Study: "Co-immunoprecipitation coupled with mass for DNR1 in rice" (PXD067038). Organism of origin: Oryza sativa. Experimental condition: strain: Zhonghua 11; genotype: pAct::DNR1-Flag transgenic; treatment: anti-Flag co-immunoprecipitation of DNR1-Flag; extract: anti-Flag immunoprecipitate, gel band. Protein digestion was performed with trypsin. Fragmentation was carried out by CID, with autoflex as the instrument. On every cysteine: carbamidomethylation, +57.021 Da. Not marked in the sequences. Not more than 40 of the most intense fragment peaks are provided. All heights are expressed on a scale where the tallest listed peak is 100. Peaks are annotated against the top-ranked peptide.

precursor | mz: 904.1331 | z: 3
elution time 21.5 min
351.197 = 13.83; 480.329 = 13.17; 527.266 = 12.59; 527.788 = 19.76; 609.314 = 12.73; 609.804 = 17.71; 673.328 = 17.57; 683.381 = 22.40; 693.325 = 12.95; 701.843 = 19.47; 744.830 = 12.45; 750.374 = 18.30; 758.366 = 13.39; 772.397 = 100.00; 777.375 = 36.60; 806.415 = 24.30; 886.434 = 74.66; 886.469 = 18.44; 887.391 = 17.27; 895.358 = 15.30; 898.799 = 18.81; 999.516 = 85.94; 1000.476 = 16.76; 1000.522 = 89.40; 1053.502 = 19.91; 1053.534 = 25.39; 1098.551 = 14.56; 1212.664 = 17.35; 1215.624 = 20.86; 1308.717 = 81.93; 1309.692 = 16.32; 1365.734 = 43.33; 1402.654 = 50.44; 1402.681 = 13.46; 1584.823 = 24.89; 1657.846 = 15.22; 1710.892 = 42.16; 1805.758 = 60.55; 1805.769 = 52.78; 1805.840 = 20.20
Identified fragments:
mz,ion
772.397,y6
886.434,y7
999.516,y8
1308.717,y11
1365.734,y12
683.381,y12(2+)
1657.846,y14
777.375,b6
1053.534,b8
1402.681,b11
1000.522,y8 iso1
Proposed peptide: FPQYLQYLYQ[Deamidated]GPIVLNPWDQVK
Confidence: good, 85%
Other candidates: something else, speculative, 15%
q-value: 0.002 | From protein: Alpha-S2-casein (CSN1S2, P02663) | Residues: 107-128 | Measured neutral mass: 2709.377 Da | Residues the ladder does not order: F1-Q6, Y7-L8, Y9-Q10, P12-V14, P17-K22